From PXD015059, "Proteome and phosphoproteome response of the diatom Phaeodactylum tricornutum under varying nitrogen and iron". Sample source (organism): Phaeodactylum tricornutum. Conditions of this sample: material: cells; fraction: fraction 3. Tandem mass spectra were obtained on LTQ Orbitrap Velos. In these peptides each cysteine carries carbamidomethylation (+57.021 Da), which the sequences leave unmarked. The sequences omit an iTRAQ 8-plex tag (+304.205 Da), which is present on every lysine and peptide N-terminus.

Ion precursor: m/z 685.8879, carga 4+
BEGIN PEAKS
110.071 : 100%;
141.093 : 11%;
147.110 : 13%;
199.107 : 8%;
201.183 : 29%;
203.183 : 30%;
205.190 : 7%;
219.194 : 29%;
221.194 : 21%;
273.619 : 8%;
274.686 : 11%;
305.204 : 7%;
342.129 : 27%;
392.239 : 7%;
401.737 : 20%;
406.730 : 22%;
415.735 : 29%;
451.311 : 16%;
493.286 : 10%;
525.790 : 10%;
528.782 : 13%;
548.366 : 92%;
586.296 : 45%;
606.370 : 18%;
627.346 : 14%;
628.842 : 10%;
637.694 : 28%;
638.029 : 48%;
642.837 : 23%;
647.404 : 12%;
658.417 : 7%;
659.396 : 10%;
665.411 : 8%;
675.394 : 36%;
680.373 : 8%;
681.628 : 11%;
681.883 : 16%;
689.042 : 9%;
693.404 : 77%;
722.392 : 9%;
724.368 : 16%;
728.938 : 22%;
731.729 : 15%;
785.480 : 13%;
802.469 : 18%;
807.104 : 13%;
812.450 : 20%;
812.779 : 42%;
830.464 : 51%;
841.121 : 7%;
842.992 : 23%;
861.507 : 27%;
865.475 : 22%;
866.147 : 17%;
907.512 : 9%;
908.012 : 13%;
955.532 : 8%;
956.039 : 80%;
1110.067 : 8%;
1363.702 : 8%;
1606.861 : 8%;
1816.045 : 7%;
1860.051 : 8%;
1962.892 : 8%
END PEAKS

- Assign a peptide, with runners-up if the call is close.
  STLSHPEDIYKGQQPK [99%]

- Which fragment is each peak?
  [(110.071, "Imm-H"), (548.366, "y2"), (956.039, "y11^2+"), (693.404, "b4"), (830.464, "b5"), (638.029, "y11^3+ isotope"), (586.296, "b8^2+"), (675.394, "b4-H2O"), (415.735, "b5^2+"), (637.694, "y11^3+"), (342.129, "PED internal"), (861.507, "y5"), (642.837, "b9^2+"), (842.992, "y9^2+"), (406.730, "b5-H2O^2+"), (728.938, "y7^2+"), (812.450, "b5-H2O"), (606.370, "b3"), (802.469, "a5"), (451.311, "y1"), (724.368, "b10^2+"), (681.883, "prec-NH3^4+ isotope"), (731.729, "b14^3+"), (627.346, "b11^3+"), (785.480, "y8^2+"), (908.012, "y10^2+ isotope"), (528.782, "b7^2+"), (647.404, "y6^2+"), (681.628, "prec-NH3^4+"), (274.686, "y2^2+"), (659.396, "y3-NH3"), (493.286, "b2"), (689.042, "b13^3+"), (907.512, "y10^2+"), (665.411, "a4"), (658.417, "y3-H2O"), (392.239, "b1")]

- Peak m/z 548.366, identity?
  m/z 548.366 is due to y2, that is, the last 2 residues (PK), charge 1+.